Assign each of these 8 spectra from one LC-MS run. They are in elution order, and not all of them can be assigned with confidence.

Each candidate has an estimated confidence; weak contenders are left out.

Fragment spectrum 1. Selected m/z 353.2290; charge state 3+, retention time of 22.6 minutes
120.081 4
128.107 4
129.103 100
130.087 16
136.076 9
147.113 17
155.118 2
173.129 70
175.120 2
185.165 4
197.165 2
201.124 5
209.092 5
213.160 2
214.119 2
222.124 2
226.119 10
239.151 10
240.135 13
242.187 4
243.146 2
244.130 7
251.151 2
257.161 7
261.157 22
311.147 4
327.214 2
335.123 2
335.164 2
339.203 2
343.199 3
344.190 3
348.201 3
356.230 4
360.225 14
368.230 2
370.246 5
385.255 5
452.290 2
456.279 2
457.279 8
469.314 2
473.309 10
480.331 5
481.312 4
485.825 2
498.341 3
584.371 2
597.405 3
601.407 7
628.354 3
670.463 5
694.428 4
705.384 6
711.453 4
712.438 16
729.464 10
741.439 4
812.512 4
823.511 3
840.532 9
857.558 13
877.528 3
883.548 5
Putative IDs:
- SLKQKLVNK [high, 99%]
Molecular formula: C47H88N14O13
Precursor mass error: -0.3 ppm
Peak annotations: 129.103 is y1-H2O+ | 130.087 is y1-NH3+ | 147.113 is y1+ | 173.129 is a2+ | 185.165 is LV-CO internal | 201.124 is b2+ | 213.160 is LV internal | 214.119 is VN internal | 242.187 is LK internal | 243.146 is y2-H2O+ | 244.130 is y2-NH3+ | 257.161 is KQ internal | 261.157 is y2+ | 343.199 is y3-NH3+ | 360.225 is y3+ | 370.246 is LKQ internal | 385.255 is KQK internal | 457.279 is b4+ | 469.314 is QKLV internal | 473.309 is y4+ | 485.825 is y8++ | 498.341 is LKQK internal | 601.407 is y5+ | 712.438 is y6-NH3+ | 729.464 is y6+ | 840.532 is y7-NH3+ | 857.558 is y7+

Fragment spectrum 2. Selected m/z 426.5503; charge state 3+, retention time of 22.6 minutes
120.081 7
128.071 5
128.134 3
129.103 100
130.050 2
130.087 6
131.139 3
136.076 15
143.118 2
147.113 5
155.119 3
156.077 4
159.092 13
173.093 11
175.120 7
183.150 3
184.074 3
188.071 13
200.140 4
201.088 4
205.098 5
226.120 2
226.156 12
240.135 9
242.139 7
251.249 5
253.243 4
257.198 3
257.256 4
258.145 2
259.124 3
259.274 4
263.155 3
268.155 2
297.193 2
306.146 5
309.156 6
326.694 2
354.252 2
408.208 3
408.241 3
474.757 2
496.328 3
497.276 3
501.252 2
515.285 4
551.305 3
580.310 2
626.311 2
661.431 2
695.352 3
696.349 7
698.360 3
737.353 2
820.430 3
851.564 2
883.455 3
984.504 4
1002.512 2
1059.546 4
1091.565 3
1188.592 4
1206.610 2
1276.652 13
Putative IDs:
- AEEKKEEKTW [fairly high, 90%]
Molecular formula: C56H88N14O20
Precursor mass error: -0.7 ppm
Peak annotations: 159.092 is immonium W | 173.093 is a2+ | 201.088 is b2+ | 205.098 is y1+ | 306.146 is y2+ | 474.757 is y7++ | 820.430 is y6+ | 1059.546 is y8-H2O+ | 1188.592 is y9-H2O+ | 1206.610 is y9+

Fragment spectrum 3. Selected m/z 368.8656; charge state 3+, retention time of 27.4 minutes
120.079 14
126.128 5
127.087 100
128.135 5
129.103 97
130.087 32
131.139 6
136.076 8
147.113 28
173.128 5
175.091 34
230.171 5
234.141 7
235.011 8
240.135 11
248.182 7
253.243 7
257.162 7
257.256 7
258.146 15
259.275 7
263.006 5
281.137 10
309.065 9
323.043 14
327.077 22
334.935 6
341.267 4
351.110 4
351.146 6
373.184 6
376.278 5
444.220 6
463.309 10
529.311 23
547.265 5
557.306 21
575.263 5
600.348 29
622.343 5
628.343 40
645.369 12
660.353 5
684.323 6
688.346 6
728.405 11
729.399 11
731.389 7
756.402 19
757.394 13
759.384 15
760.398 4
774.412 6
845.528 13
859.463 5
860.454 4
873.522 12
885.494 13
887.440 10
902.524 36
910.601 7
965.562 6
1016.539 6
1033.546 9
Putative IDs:
- AMSERALAQK [fairly high, 90%]
Molecular formula: C45H81N15O15S
Precursor mass error: -0.7 ppm
Peak annotations: 129.103 is y1-H2O+ | 130.087 is y1-NH3+ | 147.113 is y1+ | 175.091 is a2+ | 257.162 is y2-H2O+ | 258.146 is y2-NH3+ | 547.265 is a5+ | 575.263 is b5+ | 731.389 is a7+ | 759.384 is b7+ | 885.494 is y8-NH3+ | 1016.539 is y9-NH3+ | 1033.546 is y9+

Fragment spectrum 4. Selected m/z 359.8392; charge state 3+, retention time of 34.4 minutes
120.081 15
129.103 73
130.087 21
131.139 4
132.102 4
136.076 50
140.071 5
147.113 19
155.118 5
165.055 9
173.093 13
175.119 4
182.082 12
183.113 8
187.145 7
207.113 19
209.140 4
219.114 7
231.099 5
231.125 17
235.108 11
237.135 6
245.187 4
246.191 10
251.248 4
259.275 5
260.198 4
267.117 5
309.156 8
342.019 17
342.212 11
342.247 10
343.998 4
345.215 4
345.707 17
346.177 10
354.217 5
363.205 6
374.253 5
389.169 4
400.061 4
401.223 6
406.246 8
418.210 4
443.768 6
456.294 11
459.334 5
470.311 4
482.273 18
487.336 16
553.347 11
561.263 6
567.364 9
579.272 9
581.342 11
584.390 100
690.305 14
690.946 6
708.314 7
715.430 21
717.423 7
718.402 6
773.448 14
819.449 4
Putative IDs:
- AEEAMKHVY [medium, 65%]
- something else [very low, 35%]
Peak annotations: 136.076 is immonium Y | 173.093 is a2+ | 182.082 is y1+ | 418.210 is y3+

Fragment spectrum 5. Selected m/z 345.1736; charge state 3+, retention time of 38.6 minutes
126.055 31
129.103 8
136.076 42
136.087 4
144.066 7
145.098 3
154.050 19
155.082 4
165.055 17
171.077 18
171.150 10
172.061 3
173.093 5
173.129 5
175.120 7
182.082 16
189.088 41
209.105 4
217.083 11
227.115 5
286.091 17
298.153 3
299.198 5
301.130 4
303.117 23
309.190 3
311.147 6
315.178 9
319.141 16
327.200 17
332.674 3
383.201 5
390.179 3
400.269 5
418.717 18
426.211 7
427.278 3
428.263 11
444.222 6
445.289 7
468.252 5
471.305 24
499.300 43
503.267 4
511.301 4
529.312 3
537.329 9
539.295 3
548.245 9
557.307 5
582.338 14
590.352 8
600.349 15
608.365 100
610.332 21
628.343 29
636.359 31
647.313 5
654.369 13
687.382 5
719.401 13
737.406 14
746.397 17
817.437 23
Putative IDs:
- SEASRLAHY [high, 99%]
Molecular formula: C44H68N14O15
Precursor mass error: +0.1 ppm
Peak annotations: 136.076 is immonium Y | 182.082 is y1+ | 189.088 is a2+ | 217.083 is b2+ | 301.130 is y2-H2O+ | 315.178 is ASR internal | 319.141 is y2+ | 390.179 is y3+ | 428.263 is ASRL internal | 444.222 is EASR internal | 503.267 is y4+ | 746.397 is y6+ | 817.437 is y7+

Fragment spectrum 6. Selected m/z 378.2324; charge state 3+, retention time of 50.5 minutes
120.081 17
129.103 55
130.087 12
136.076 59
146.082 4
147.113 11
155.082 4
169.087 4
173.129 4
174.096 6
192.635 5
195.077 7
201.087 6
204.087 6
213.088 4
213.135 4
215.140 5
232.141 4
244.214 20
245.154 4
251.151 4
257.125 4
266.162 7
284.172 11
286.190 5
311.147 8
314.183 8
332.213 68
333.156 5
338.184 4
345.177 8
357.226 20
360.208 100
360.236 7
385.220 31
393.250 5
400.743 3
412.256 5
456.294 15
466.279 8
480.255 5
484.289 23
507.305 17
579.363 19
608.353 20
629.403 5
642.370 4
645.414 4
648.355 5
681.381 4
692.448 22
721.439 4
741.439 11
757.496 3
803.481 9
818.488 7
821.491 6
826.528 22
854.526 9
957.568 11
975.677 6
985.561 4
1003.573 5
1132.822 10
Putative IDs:
- KVSPLTFGRK [fairly high, 90%]
Molecular formula: C52H89N15O13
Precursor mass error: -0.9 ppm
Peak annotations: 120.081 is immonium F | 129.103 is y1-H2O+ | 130.087 is y1-NH3+ | 147.113 is y1+ | 286.190 is y2-NH3+ | 360.236 is y3+ | 400.743 is y7-H2O++ | 412.256 is b4+ | 507.305 is y4+ | 608.353 is y5+ | 721.439 is y6+ | 818.488 is y7+

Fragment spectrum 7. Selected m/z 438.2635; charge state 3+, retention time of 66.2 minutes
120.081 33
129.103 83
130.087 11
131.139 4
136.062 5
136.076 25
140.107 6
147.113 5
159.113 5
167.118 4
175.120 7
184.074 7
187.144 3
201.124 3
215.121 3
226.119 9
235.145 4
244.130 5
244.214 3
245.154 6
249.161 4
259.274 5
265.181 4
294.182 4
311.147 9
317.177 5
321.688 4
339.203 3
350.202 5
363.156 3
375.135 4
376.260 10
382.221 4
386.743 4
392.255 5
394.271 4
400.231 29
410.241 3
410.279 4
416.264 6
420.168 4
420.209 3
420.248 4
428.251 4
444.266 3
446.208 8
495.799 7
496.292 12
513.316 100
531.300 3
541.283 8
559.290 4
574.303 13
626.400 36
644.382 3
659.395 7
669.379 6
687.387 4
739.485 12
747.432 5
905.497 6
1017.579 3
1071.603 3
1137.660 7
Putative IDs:
- KMADKILPQRI [high, 99%]
Molecular formula: C58H105N17O15S
Precursor mass error: -0.8 ppm
Peak annotations: 339.203 is LPQ internal | 382.221 is PQR internal | 416.264 is y3+ | 428.251 is ADKI internal | 446.208 is b4+ | 496.292 is y4-NH3+ | 513.316 is y4+ | 574.303 is b5+ | 626.400 is y5+ | 659.395 is a6+ | 669.379 is b6-H2O+ | 687.387 is b6+ | 739.485 is y6+

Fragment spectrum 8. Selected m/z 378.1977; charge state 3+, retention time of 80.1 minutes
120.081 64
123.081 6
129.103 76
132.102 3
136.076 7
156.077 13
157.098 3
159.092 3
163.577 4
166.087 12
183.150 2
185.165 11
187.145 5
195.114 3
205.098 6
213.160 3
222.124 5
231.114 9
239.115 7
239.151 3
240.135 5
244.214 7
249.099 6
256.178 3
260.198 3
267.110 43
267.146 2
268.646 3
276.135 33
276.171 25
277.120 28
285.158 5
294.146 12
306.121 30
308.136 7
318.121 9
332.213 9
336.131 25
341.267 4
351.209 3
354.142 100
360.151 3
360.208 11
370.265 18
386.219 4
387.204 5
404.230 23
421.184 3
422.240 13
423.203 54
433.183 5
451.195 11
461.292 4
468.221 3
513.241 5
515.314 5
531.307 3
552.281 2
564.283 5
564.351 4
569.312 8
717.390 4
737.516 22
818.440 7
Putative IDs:
- HESPIFKQF [high, 99%]
Molecular formula: C54H77N13O14
Precursor mass error: -0.0 ppm
Peak annotations: 120.081 is immonium F | 166.087 is y1+ | 239.115 is a2+ | 249.099 is b2-H2O+ | 267.110 is b2+ | 276.135 is y2-H2O+ | 276.171 is FK internal | 277.120 is y2-NH3+ | 285.158 is y4++ | 294.146 is y2+ | 336.131 is b3-H2O+ | 354.142 is b3+ | 404.230 is y3-H2O+ | 422.240 is y3+ | 423.203 is a4+ | 433.183 is b4-H2O+ | 451.195 is b4+ | 552.281 is y4-NH3+ | 564.283 is b5+ | 569.312 is y4+

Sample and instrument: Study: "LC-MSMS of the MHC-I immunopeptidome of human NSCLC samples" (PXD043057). The sample derives from Homo sapiens. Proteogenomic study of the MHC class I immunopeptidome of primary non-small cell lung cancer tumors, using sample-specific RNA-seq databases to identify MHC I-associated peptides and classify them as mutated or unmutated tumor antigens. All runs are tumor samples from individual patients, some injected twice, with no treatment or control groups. Sample details: material: lung tumor tissue; clinical group: non-small cell lung carcinoma; extract: MHC class I immunoprecipitation (W6/32), eluted peptides. The samples were not digested with a protease. What were the spectra measured on? orbitrap.